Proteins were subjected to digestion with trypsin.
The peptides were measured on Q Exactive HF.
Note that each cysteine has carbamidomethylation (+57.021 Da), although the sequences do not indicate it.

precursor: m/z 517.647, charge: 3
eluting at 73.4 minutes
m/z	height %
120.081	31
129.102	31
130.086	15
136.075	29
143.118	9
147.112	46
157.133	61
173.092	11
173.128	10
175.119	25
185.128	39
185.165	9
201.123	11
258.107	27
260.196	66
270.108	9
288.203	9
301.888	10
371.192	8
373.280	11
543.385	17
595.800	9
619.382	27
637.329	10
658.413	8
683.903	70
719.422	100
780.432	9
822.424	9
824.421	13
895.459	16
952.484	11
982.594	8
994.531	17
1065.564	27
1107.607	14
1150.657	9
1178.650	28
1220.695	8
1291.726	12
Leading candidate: IAEVRPQVS(fo)GIILK
Confidence: 0.90
Formula: C70H123N19O20
Calculated monoisotopic mass: 1549.9192 Da
Share of listed intensity explained: 65%
Backbone bonds with an ion: 10 of 13
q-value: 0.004
Residues the ladder does not order: V4-R5, P6-V8
Peak identities: 719.422 y13 2+; 683.903 y12 2+; 260.196 y2; 157.133 a2; 147.112 y1; 185.128 b2; 129.102 y1-H2O; 1178.650 b11; 619.382 y11 2+; 1065.564 b10; 543.385 y5; 130.086 y1-NH3; 1291.726 b12; 373.280 y3; 1150.657 a11; 658.413 y6; 982.594 y9